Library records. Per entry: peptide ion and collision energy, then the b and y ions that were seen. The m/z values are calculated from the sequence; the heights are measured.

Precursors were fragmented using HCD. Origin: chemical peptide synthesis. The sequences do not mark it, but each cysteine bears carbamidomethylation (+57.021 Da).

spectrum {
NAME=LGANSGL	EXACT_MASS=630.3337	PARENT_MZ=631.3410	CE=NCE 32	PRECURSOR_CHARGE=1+
ion 356.193: 100.0 = b4
ion 171.113: 78.0 = b2
ion 443.225: 75.0 = b5
ion 242.150: 71.0 = b3
ion 276.155: 45.0 = y3
ion 390.198: 43.0 = y4
ion 500.246: 35.0 = b6
ion 518.257: 26.0 = y6
ion 132.102: 18.0 = y1
ion 189.123: 17.0 = y2
ion 461.235: 15.0 = y5
}

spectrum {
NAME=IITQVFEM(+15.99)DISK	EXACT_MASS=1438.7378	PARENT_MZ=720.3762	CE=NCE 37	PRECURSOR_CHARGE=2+
ion 227.175: 100.0 = b2
ion 885.402: 54.0 = y7
ion 234.145: 53.0 = y2
ion 984.471: 31.0 = y8
ion 609.291: 30.0 = y5
ion 347.229: 29.0 = y3
ion 462.256: 28.0 = y4
ion 738.334: 27.0 = y6
ion 328.223: 16.0 = b3
ion 147.113: 15.0 = y1
ion 1213.577: 12.0 = y10
ion 456.282: 7.0 = b4
ion 443.205: 4.0 = y7 2+
ion 1112.529: 4.0 = y9
ion 555.350: 3.0 = b5
}

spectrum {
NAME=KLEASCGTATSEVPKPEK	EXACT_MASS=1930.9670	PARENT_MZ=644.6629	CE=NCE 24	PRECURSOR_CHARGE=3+
ion 598.356: 100.0 = y5
ion 902.443: 37.7 = y17 2+
ion 373.208: 32.1 = y3
ion 845.901: 32.1 = y16 2+
ion 913.499: 30.2 = y8
ion 507.777: 26.4 = y9 2+
ion 918.435: 26.4 = b9
ion 697.424: 22.6 = y6
ion 510.245: 18.9 = b10 2+
ion 826.467: 18.9 = y7
ion 1014.547: 18.9 = y9
ion 618.282: 17.0 = b12 2+
ion 847.398: 17.0 = b8
ion 457.253: 15.1 = y8 2+
ion 781.380: 15.1 = y15 2+
ion 893.438: 15.1 = b17 2+
ion 1235.557: 15.1 = b12
ion 299.682: 13.2 = y5 2+
ion 746.350: 13.2 = b7
ion 349.216: 11.3 = y6 2+
ion 1334.626: 11.3 = b13
ion 147.113: 9.4 = y1
ion 667.816: 9.4 = b13 2+
ion 1019.483: 9.4 = b10
ion 242.186: 7.6 = b2
ion 543.295: 7.6 = y10 2+
ion 745.861: 7.6 = y14 2+
ion 1085.584: 7.6 = y10
ion 424.203: 5.7 = b8 2+
ion 442.266: 5.7 = b4
ion 459.721: 5.7 = b9 2+
ion 622.330: 5.7 = y12 2+
ion 702.345: 5.7 = y13 2+
ion 371.229: 3.8 = b3
ion 413.737: 3.8 = y7 2+
ion 501.303: 3.8 = y4
ion 593.819: 3.8 = y11 2+
ion 689.329: 3.8 = b6
ion 1106.515: 3.8 = b11
}

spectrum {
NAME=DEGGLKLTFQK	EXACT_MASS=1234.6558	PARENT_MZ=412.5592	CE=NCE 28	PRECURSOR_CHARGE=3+
ion 496.300: 100.0 = y9 2+
ion 147.113: 24.0 = y1
ion 245.077: 21.0 = b2
ion 523.287: 19.0 = y4
ion 636.372: 16.0 = y5
ion 422.240: 13.0 = y3
ion 467.790: 10.0 = y8 2+
ion 382.737: 9.0 = y6 2+
ion 560.822: 7.0 = y10 2+
ion 764.466: 7.0 = y6
ion 275.171: 5.0 = y2
ion 439.279: 4.0 = y7 2+
ion 262.147: 2.0 = y4 2+
ion 359.120: 2.0 = b4
ion 302.098: 1.0 = b3
ion 318.689: 1.0 = y5 2+
}

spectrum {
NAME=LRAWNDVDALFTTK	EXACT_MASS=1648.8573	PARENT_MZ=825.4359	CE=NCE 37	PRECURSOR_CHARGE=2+
ion 970.474: 100.0 = b8
ion 1041.511: 76.0 = b9
ion 756.379: 65.0 = b6
ion 1154.595: 43.0 = b10
ion 248.160: 36.0 = y2
ion 147.113: 29.0 = y1
ion 349.208: 27.0 = y3
ion 496.277: 15.0 = y4
ion 485.741: 13.0 = b8 2+
ion 1301.664: 13.0 = b11
ion 855.447: 6.0 = b7
ion 270.192: 5.0 = b2
ion 641.352: 5.0 = b5
ion 521.259: 4.0 = b9 2+
ion 680.398: 4.0 = y6
ion 341.230: 3.0 = b3
ion 527.309: 3.0 = b4
}

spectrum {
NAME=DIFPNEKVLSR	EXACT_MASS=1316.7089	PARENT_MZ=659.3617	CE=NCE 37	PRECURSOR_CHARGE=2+
ion 942.537: 100.0 = y8
ion 471.772: 51.0 = y8 2+
ion 845.484: 30.0 = y7
ion 229.118: 29.0 = b2
ion 602.398: 25.0 = y5
ion 474.303: 19.0 = y4
ion 731.441: 19.0 = y6
ion 175.119: 16.0 = y1
ion 1089.605: 15.0 = y9
ion 545.306: 13.0 = y9 2+
ion 375.235: 11.0 = y3
ion 423.246: 11.0 = y7 2+
ion 262.151: 6.0 = y2
ion 301.703: 1.0 = y5 2+
ion 376.187: 1.0 = b3
}

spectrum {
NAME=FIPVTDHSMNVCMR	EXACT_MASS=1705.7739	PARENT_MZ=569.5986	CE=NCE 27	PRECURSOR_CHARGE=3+
ion 723.818: 100.0 = y12 2+
ion 625.757: 16.0 = y10 2+
ion 261.160: 8.0 = b2
ion 675.292: 7.0 = y11 2+
ion 679.301: 4.0 = y5
ion 897.374: 4.0 = y7
ion 517.720: 3.0 = y8 2+
ion 1034.433: 3.0 = y8
ion 466.190: 2.0 = y3
ion 810.342: 2.0 = y6
ion 565.258: 1.0 = y4
ion 575.234: 1.0 = y9 2+
ion 1250.507: 1.0 = y10
}

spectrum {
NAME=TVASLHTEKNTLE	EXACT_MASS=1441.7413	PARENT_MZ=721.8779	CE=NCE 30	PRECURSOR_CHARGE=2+
ion 201.123: 100.0 = b2
ion 621.820: 53.0 = y11 2+
ion 971.479: 51.0 = y8
ion 591.809: 50.0 = b11 2+
ion 148.060: 43.0 = y1
ion 648.351: 35.0 = b12 2+
ion 261.145: 31.0 = y2
ion 834.420: 31.0 = y7
ion 272.160: 30.0 = b3
ion 1242.632: 26.0 = y11
ion 609.336: 24.0 = b6
ion 359.193: 21.0 = b4
ion 586.301: 21.0 = y10 2+
ion 486.243: 20.0 = y8 2+
ion 604.330: 17.0 = y5
ion 839.426: 17.0 = b8
ion 967.521: 15.0 = b9
ion 710.383: 12.0 = b7
ion 541.285: 11.0 = b10 2+
ion 733.373: 11.0 = y6
ion 1171.595: 11.0 = y10
ion 1084.563: 10.0 = y9
ion 362.192: 8.0 = y3
ion 1081.564: 8.0 = b10
ion 671.354: 6.0 = y12 2+
ion 542.785: 5.0 = y9 2+
ion 472.277: 4.0 = b5
ion 476.235: 4.0 = y4
ion 484.264: 3.0 = b9 2+
}

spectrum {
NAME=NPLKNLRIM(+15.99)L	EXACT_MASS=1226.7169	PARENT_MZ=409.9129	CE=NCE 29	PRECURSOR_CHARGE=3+
ion 557.344: 100.0 = y9 2+
ion 132.102: 96.7 = y1
ion 548.818: 71.7 = b9 2+
ion 452.276: 58.3 = y7 2+
ion 508.818: 48.3 = y8 2+
ion 775.449: 48.3 = y6
ion 418.759: 43.3 = b7 2+
ion 903.544: 36.7 = y7
ion 279.137: 31.7 = y2
ion 548.323: 31.7 = y4
ion 661.407: 26.7 = y5
ion 475.301: 23.3 = b8 2+
ion 325.187: 21.7 = b3
ion 392.221: 18.3 = y3
ion 453.282: 15.0 = b4
}